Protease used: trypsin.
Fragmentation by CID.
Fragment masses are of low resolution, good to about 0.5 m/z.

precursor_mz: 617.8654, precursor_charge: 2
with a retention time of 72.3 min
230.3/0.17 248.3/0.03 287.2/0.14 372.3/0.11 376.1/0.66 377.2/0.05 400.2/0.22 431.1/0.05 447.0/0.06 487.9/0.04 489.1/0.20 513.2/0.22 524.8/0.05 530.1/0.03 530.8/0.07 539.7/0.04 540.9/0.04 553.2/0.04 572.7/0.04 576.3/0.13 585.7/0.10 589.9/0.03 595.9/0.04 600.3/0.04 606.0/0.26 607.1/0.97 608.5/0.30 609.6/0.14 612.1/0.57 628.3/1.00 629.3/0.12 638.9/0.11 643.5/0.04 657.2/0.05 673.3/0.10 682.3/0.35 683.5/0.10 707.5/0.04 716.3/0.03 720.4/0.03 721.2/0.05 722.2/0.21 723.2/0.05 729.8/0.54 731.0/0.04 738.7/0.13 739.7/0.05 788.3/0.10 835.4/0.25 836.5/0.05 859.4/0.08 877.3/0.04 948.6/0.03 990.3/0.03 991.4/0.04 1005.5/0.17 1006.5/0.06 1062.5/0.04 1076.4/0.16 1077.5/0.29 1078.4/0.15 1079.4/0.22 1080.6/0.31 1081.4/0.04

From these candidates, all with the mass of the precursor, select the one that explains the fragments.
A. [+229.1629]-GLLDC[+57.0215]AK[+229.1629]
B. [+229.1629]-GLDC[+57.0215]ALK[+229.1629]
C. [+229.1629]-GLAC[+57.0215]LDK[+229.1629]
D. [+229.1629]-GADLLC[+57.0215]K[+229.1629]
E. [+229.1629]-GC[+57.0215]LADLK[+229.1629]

Option: A; peptide: [+229.1629]-GLLDC[+57.0215]AK[+229.1629]. Totals of matched b and y ions: 12 for A, 8 for B, 6 for C, 5 for D and 7 for E.

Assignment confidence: 99%
Fragment matches:
287.2,b1
372.3,a2
376.1,y1
377.2,y1 isotope
400.2,b2
513.2,b3
600.3,a4
607.1,y3
628.3,b4
629.3,b4 isotope
722.2,y4
723.2,y4 isotope
788.3,b5
835.4,y5
836.5,y5 isotope
859.4,b6
948.6,y6